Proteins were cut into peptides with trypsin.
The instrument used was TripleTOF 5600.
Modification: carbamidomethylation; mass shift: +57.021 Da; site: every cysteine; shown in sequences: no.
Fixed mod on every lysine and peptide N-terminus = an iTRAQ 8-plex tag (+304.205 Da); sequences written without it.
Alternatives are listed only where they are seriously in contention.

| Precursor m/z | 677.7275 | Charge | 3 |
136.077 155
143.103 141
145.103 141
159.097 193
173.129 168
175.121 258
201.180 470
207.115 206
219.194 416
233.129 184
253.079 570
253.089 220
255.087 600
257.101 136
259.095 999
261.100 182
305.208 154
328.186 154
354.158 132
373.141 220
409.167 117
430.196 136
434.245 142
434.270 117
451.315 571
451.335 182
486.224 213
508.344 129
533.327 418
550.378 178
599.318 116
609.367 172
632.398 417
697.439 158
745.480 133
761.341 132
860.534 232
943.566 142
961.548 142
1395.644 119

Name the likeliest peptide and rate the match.
EVVLDTLMEFVK
Estimated probability: 99%
Other possibilities: none close

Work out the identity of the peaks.
y1	451.315
b2	533.327
b3	632.398
y2	550.378
b6	961.548
b4	745.480

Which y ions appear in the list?
y1 and y2.

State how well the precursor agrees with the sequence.
From the calculated m/z, 677.7267, an error of +1.2 ppm follows.